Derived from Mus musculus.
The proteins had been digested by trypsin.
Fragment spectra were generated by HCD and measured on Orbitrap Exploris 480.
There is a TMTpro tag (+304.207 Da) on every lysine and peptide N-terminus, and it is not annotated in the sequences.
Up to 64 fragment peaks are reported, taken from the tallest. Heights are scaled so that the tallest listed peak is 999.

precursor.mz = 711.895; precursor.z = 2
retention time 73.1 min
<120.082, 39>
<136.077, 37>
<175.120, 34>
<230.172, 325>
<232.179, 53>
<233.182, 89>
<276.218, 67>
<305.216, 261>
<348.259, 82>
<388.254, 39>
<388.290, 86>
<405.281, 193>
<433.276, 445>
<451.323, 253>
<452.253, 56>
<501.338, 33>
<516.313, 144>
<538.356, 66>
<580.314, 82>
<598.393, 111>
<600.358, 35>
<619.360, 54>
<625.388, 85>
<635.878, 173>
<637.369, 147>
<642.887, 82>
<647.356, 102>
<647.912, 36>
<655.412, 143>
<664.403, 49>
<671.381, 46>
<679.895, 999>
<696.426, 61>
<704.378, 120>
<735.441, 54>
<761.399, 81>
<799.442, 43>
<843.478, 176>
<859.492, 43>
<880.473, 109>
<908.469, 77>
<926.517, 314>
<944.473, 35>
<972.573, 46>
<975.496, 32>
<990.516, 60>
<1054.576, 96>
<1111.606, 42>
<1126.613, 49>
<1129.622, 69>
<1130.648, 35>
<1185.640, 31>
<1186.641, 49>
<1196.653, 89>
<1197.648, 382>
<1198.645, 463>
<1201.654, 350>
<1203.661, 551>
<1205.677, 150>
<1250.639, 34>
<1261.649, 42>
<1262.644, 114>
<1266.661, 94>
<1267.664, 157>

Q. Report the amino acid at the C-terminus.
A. Residue: lysine (K).

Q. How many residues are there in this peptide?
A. Peptide length = 7 residues.

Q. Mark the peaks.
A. 451.323 is y(1) +K, 598.393 is y(2) +F, 655.412 is y(3) +G, 843.478 is y(5) +MG, 990.516 is y(6) +M(+15.99), 433.276 is b(1) +Q, 580.314 is b(2) +M(+15.99), 926.517 is y(6)-CH4SO, 516.313 is b(2)-CH4SO, 647.356 is b(3)-CH4SO, 704.378 is b(4)-CH4SO, 761.399 is b(5)-CH4SO, 908.469 is b(6)-CH4SO, 405.281 is a(1), 679.895 is prec-CH4SO++, 120.082 is immonium F, 305.216 is cleaved tag

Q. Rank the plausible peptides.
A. QM(+15.99)MGGFK - strong, 95%

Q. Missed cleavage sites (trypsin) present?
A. The peptide contains none.

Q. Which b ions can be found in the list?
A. b1 and b2.

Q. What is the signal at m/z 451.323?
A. m/z 451.323: y(1), the last residue (K), charge 1+.

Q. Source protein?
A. Protein kinase C and casein kinase substrate in neurons protein 2 (Pacsin2, Q9WVE8), residues 123 to 129.